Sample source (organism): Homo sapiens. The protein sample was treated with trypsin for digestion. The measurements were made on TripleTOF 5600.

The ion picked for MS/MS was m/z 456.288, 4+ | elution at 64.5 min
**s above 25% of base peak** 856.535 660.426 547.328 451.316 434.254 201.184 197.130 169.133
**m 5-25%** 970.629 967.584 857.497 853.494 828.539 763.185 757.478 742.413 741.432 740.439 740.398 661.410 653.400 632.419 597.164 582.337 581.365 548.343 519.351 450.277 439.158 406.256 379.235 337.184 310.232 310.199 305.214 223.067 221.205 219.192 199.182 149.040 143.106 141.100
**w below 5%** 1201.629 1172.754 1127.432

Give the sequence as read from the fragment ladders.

The neutral mass of the precursor (m/z 456.288, 4+) is 1821.123 Da.

Take water plus a proton (19.018) as the start and read the y series from the C-terminus:
y1 451.316: +432.298 = K(+304.21)
y3 653.400: +202.084 = a gap that fits A + M, or T + T (order open)
y4 740.439: +87.039 = S
MH+ exceeds the last y ion by 1081.69, corresponding to an open gap

b ladder, read from the N-terminal end, beginning with a proton (1.007):
b1 434.254: +433.247 = E with the terminal +304.21
b3 660.426: +226.172 = possibly L/I + L/I
b4 757.478: +97.052 = P
b5 856.535: +99.057 = V

From b 856.535, y 740.439 and the neutral mass: 226.16 = possibly L/I + L/I

So far the sequence reads (+304.21)-E{226.172}PV{226.16}S{202.084}K(+304.21), with masses in place of the unread parts.

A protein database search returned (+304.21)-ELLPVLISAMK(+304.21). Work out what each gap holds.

Gap 226.172 -> LL (226.168)
Gap 226.16 -> LI (226.168)
Gap 202.084 -> AM (202.078)
The whole peptide comes to 1821.126 Da, against 1821.123 measured.

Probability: 0.99
Fragment ions: 305.214: cleaved tag; 406.256: a_1; 434.254: b_1; 451.316: y_1; 519.351: a_2; 581.365: internal-PVLISA; 632.419: a_3; 653.400: y_3; 660.426: b_3; 740.439: y_4; 757.478: b_4; 856.535: b_5